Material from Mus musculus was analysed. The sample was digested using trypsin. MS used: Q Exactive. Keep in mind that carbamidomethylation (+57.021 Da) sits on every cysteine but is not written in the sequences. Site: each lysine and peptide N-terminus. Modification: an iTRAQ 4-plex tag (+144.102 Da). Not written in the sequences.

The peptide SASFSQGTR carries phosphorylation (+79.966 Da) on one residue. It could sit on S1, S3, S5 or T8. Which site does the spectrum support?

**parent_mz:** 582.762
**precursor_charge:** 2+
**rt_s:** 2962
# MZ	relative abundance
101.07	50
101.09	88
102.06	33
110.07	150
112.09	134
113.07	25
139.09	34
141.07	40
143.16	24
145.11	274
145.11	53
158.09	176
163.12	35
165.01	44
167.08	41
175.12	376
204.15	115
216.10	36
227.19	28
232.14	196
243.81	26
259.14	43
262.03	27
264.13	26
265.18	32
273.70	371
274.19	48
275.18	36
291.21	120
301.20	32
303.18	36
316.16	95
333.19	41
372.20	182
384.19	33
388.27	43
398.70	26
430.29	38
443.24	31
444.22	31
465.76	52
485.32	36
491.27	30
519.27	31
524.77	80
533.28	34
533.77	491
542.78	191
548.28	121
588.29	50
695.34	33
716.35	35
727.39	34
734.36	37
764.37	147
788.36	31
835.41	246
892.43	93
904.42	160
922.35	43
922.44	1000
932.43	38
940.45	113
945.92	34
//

The modified residue is S3: SAS[+79.9663]FSQGTR. The ions b1 at 232.14 and b2 at 303.18 fit S3 and not S1. S3 accounts for y5 at 548.28 and y6 at 695.34, which S5 cannot do. The site that agrees with y3 at 333.19, y5 at 548.28 and y6 at 695.34 is S3 and not T8.

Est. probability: 99%
Assignments: 533.77 -> p-H3PO4++, 175.12 -> y1, 145.11 -> whole tag, 835.41 -> y8-H3PO4, 232.14 -> b1, 372.20 -> b3-H3PO4, 158.09 -> y1-NH3, 764.37 -> y7-H3PO4, 112.09 -> imm. R-NH3, 548.28 -> y5, 204.15 -> a1, 316.16 -> y3-NH3, 892.43 -> b8-H3PO4, 101.07 -> imm. Q, 259.14 -> y2-NH3, 333.19 -> y3, 734.36 -> b6-H3PO4, 275.18 -> a2, 303.18 -> b2, 695.34 -> y6, 443.24 -> y4-H2O, 519.27 -> b4-H3PO4, 444.22 -> y4-NH3